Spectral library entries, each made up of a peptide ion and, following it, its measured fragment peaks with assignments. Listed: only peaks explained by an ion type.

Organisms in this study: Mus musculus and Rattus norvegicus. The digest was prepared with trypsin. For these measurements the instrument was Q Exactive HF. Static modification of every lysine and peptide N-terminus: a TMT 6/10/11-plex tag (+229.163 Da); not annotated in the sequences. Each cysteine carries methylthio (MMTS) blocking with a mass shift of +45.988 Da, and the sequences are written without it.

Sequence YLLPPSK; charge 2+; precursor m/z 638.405
230.169=100% (tag ion)
657.409=60% (y4)
619.397=32% (b3)
393.231=30% (b1)
506.315=26% (b2)
376.273=23% (y1)
365.235=12% (a1)
560.359=8% (y3)
770.493=7% (y5)
136.075=6% (imm(Y))
478.320=5% (a2)
Probability correct: 0.99

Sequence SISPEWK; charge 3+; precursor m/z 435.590
376.273=100% (y1)
517.315=97% (b3)
562.351=83% (y2)
317.200=67% (b1)
230.169=65% (tag ion)
499.305=59% (b3-H2O)
159.091=58% (imm(W))
430.283=56% (b2)
743.409=28% (b5)
402.289=27% (a2)
273.166=19% (y2-NH3²⁺)
673.383=19% (y3-H2O)
489.320=18% (a3)
289.205=18% (a1)
227.101=16% (internal PE)
715.414=15% (a5)
199.106=13% (internal PE-CO)
691.393=12% (y3)
614.366=8% (b4)
412.274=4% (b2-H2O)
Probability correct: 0.99

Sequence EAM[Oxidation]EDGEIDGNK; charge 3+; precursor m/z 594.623
230.169=100% (tag ion)
662.363=98% (y4)
1007.413=53% (b7)
547.337=49% (y3)
430.247=46% (b2)
376.273=45% (y1)
359.210=38% (b1)
577.282=27% (b3)
943.415=22% (b7-CH4SO)
757.351=18% (b5-CH4SO)
331.216=17% (a1)
490.315=15% (y2)
878.370=14% (b6)
513.283=14% (b3-CH4SO)
775.447=13% (y5)
402.253=12% (a2)
706.325=12% (b4)
645.337=11% (y4-NH3)
821.350=11% (b5)
642.325=10% (b4-CH4SO)
644.352=8% (y4-H2O)
Probability correct: 0.99